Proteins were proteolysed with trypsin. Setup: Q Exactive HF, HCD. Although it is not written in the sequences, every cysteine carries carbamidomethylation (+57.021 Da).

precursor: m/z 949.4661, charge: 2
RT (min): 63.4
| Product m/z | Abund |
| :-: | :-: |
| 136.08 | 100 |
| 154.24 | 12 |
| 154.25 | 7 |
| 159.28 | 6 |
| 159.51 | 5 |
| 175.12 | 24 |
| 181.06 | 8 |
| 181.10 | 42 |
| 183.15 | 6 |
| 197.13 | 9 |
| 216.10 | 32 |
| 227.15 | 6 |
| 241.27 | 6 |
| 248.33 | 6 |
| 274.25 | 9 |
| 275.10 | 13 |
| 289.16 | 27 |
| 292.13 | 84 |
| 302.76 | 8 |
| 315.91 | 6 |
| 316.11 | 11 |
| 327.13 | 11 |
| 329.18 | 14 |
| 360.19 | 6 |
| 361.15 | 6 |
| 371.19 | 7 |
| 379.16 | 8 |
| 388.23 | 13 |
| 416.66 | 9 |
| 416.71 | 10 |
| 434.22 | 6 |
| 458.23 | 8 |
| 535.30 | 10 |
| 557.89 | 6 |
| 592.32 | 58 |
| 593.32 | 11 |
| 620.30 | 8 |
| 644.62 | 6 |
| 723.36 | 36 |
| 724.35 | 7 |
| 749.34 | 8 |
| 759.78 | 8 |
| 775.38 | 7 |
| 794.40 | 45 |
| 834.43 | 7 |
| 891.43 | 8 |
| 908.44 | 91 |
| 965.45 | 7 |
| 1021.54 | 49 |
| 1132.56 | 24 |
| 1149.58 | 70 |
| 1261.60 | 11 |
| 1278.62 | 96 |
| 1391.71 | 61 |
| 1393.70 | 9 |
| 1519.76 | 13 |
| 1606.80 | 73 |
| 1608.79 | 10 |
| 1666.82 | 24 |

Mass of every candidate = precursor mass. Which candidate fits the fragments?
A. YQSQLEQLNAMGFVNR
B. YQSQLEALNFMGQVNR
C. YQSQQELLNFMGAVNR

Option A: YQSQLEQLNAMGFVNR.

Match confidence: confident
Matched peaks: immonium Y at 136.08 | y1 at 175.12 | QS internal at 216.10 | b2-NH3 at 275.10 | y2 at 289.16 | b2 at 292.13 | SQL internal at 329.18 | QLE internal at 371.19 | b3 at 379.16 | y3 at 388.23 | y4 at 535.30 | y5 at 592.32 | b5 at 620.30 | y6 at 723.36 | b6 at 749.34 | y7 at 794.40 | y8 at 908.44 | y10-NH3 at 1132.56 | y10 at 1149.58 | y11-NH3 at 1261.60 | y11 at 1278.62 | y12 at 1391.71 | y13 at 1519.76 | y14 at 1606.80